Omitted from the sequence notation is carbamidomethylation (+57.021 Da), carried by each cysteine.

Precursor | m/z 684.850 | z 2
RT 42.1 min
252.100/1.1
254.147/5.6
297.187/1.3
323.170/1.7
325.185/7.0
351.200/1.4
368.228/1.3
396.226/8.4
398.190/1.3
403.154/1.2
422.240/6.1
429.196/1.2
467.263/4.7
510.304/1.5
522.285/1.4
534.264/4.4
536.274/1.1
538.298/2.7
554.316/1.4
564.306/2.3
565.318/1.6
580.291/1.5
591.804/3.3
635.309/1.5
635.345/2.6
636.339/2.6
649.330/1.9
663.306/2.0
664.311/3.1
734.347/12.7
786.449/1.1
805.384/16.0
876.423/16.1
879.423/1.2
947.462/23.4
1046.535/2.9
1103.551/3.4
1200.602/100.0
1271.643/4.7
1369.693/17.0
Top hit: PAPGVAAAAEMVER [secure]
Formula: C58H97N17O19S | Calculated monoisotopic mass: 1367.6867 Da | Share of listed intensity explained: 80% | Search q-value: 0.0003 | From protein: DNA polymerase III, delta' subunit (CCNA_01899, A0A0H3C919) | Residues: 183-196 | Species: Caulobacter vibrioides | Measured neutral mass: 1367.685 Da | Order taken from the database: M11-R14
Peak annotations:
* 534.26 = y4
* 663.31 = y5
* 734.35 = y6
* 805.38 = y7
* 876.42 = y8
* 947.46 = y9
* 1046.54 = y10
* 1103.55 = y11
* 1200.60 = y12
* 1271.64 = y13
* 323.17 = b4
* 422.24 = b5
* 564.31 = b7
* 635.35 = b8
* 591.80 = y12-H2O²⁺
* 325.19 = internal APGV
* 396.23 = internal PGVAA
* 467.26 = internal PGVAAA

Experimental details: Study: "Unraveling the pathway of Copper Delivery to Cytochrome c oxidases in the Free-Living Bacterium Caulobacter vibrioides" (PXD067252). Organism of origin: Caulobacter vibrioides NA1000. Conditions of this sample: strain: NA1000; material: whole cells. The proteins underwent trypsin digestion. The peptides were measured on timsTOF Pro.